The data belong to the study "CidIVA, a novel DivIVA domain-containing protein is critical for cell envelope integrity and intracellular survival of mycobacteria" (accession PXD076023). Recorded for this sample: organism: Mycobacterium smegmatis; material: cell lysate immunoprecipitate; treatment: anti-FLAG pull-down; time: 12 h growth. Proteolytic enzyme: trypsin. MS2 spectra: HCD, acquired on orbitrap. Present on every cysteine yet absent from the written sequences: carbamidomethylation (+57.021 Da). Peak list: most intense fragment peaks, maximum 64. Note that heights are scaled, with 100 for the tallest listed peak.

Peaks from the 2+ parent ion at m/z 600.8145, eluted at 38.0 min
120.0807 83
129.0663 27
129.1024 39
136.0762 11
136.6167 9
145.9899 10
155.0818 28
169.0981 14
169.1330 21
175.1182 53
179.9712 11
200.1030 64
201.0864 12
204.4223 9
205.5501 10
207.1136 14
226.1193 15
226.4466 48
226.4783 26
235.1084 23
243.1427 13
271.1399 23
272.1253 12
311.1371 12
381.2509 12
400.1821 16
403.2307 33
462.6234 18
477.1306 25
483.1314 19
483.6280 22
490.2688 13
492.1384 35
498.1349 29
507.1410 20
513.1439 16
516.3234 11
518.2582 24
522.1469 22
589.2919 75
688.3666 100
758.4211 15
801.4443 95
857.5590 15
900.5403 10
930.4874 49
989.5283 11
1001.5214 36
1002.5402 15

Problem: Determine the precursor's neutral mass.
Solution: With 1.00728 as the proton mass, (m/z − 1.00728) × 2 = 1199.614 Da.

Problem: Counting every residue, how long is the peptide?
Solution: The peptide has 12 residues.

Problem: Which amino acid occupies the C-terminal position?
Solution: Arginine, R.

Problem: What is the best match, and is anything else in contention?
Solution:
* AGAAELVADLDR (confidence 99%)

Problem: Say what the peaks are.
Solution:
129.07  b2
175.12  y1
200.10  b3
201.09  int AE
243.14  a4
271.14  b4
272.13  int AAE
400.18  b5
403.23  y3
518.26  y4
589.29  y5
688.37  y6
801.44  y7
930.49  y8
1001.52  y9

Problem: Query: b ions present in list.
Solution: b2, b3, b4 and b5.

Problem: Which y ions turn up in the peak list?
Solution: y1, y3, y4, y5, y6, y7, y8 and y9.

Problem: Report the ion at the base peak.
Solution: You are looking at y6 at m/z 688.3666, which corresponds to the last 6 residues (VADLDR), charge 1+.

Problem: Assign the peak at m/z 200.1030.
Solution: m/z: 200.1030 | Ion: b3 | Description: the first 3 residues (AGA), charge 1+